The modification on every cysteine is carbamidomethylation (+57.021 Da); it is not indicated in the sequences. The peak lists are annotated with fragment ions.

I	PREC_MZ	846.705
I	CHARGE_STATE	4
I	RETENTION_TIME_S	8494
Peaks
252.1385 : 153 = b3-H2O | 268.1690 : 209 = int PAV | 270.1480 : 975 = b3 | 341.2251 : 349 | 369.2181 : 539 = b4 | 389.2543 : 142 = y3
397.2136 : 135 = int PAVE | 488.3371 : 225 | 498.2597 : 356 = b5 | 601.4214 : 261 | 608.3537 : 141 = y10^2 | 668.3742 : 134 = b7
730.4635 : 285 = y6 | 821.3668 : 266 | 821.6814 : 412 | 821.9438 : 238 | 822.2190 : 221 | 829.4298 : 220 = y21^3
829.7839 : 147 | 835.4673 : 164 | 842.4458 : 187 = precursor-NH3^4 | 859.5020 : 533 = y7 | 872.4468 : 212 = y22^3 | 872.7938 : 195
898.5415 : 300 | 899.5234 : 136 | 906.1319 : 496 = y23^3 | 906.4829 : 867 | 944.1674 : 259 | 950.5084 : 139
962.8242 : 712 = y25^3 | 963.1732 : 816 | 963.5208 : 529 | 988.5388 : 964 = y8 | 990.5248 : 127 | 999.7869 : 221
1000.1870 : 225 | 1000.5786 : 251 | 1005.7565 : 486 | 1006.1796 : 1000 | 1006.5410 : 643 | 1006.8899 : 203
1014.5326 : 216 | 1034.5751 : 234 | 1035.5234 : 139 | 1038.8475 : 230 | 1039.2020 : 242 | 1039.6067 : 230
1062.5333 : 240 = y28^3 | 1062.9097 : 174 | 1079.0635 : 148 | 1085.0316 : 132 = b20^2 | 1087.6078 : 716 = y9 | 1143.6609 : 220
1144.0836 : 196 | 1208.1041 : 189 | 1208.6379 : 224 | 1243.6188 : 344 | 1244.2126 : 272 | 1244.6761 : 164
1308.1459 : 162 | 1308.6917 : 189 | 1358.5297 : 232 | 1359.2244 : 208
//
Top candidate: TPAVEGLTEAEEEELRAELTKVEEEIVTLR [0.90]
Molecular formula: C145H243N37O55
Bonds covered: 13 of 29
From protein: Tumor protein D54 (TPD52L2, O43399)
Location: 35-64
Neutral mass: 3382.791 Da
Order not shown by the fragments: T1-P2, G6-L7, A10-T20, E25-V27, T28-R30

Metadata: The sample comes from Homo sapiens. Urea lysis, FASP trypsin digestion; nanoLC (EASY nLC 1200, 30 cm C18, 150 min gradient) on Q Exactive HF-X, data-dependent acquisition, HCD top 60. The proteins were cleaved with trypsin. Dissociation method: HCD.